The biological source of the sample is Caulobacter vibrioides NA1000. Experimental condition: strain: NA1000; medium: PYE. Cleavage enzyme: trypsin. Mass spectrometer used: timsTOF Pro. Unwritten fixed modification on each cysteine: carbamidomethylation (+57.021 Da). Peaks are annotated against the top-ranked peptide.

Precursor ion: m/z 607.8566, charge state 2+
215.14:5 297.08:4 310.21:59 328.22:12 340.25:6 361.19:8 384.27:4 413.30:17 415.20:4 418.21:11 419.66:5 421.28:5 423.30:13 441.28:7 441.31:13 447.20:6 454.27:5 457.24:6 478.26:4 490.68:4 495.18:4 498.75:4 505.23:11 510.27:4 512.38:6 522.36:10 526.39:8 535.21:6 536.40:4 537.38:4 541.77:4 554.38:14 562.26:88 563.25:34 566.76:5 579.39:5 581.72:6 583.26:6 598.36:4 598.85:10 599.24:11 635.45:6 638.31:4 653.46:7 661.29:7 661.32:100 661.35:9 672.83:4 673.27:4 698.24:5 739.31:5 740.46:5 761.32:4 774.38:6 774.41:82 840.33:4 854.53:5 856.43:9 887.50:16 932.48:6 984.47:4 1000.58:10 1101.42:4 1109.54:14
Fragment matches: 215.14 = b(2) | 310.21 = b(3)-18 | 328.22 = b(3) | 361.19 = y(3) | 418.21 = y(4) | 423.30 = b(4)-18 | 441.31 = b(4) | 505.23 = y(5) | 526.39 = a(5) | 554.38 = b(5) | 562.26 = y(6) | 598.85 = prec-18(2+) | 635.45 = b(6)-18 | 653.46 = b(6) | 661.32 = y(7) | 774.41 = y(8) | 854.53 = b(9) | 887.50 = y(9) | 1000.58 = y(10)
Peptide call: LTILLVGSGGRE [99%]
PTMs: none; Precursor error: -3.6 ppm; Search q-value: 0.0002; Protein: Phosphoribosylamine--glycine ligase (purD, Q9ABD2); Protein positions: 4-15; Organism: Caulobacter vibrioides; Cleavage: one end was not made by the enzyme; Residues whose order the peaks leave open: L1-T2, G10-E12